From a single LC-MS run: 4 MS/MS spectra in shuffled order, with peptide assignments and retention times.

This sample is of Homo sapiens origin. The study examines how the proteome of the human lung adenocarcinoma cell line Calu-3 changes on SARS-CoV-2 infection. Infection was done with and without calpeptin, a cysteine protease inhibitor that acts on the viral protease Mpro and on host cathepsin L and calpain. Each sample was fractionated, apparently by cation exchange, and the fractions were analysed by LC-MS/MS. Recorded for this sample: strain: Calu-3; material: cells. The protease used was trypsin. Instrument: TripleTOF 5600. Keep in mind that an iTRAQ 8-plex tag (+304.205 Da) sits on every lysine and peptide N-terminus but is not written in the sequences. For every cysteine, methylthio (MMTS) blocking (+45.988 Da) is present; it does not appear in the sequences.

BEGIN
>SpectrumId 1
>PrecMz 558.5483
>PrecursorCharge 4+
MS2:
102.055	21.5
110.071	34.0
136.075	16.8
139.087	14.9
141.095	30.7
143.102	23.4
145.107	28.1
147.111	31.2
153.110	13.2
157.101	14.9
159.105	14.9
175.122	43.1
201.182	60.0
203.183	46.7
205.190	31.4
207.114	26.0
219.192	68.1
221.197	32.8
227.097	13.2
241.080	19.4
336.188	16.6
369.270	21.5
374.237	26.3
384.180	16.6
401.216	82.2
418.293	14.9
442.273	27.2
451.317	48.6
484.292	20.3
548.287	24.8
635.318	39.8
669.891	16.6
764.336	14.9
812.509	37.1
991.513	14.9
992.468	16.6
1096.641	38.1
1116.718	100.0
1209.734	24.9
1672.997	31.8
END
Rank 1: KTEELEEESFPER
Estimated probability: 99%
Marked peaks: 102.06: immonium E, 175.12: y1, 401.22: y3, 548.29: y4, 635.32: y5, 669.89: b6++, 1096.64: b4, 1209.73: b5
Eluted at 36.0 min

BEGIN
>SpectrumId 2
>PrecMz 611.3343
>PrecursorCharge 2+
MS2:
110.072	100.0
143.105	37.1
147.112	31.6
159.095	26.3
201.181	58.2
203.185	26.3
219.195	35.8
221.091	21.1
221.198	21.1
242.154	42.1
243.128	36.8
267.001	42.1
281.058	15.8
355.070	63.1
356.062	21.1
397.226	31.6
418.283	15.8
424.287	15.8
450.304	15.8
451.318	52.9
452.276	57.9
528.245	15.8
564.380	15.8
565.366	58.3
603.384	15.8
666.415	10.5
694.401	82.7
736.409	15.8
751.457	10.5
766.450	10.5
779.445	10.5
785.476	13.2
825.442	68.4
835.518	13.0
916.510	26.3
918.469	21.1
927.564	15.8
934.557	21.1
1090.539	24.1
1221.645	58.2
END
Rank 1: FLEMHQL
Estimated probability: 90%
Marked peaks: 110.07: immonium H, 243.13: y2-NH3, 397.23: y3, 424.29: a1, 452.28: b1, 528.25: y4, 565.37: b2, 666.42: a3, 694.40: b3, 825.44: b4, 1090.54: b6, 1221.65: parent
Eluted at 47.2 min

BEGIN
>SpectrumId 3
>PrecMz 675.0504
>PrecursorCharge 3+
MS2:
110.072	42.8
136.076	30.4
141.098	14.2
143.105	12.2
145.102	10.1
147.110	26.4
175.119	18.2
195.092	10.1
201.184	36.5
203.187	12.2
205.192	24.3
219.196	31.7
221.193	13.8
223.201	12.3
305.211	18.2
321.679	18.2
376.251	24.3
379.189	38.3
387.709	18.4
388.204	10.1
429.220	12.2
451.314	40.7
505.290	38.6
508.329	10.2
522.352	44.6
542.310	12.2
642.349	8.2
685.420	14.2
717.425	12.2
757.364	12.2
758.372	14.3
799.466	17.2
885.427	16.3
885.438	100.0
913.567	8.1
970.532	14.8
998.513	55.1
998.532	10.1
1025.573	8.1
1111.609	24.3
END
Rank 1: AEHDQLLLNYAK
Estimated probability: 99%
Marked peaks: 110.07: immonium H, 136.08: immonium Y, 305.21: whole tag, 321.68: b3++, 376.25: b1, 379.19: b4++, 451.31: y1, 505.29: b2, 522.35: y2, 642.35: b3, 685.42: y3, 757.36: b4, 799.47: y4, 885.44: b5, 998.51: b6, 1111.61: b7
Eluted at 38.4 min

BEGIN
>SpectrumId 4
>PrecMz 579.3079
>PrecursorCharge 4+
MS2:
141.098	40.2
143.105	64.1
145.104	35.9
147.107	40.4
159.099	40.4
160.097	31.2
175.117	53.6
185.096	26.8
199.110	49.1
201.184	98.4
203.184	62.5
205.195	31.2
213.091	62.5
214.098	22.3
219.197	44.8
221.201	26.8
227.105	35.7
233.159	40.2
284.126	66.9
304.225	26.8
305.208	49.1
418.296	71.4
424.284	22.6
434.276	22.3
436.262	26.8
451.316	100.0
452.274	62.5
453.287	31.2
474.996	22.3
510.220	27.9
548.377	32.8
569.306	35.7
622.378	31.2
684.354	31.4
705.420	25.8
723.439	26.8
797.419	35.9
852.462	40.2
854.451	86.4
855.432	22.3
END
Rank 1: FLGTEPEPDAVGLDSGHIR
Estimated probability: 99%
Marked peaks: 175.12: y1, 305.21: whole tag, 424.28: a1, 452.27: b1, 569.31: y5, 622.38: b3, 705.42: b4-H2O, 723.44: b4, 797.42: y7, 852.46: b5, 854.45: y8
Eluted at 44.5 min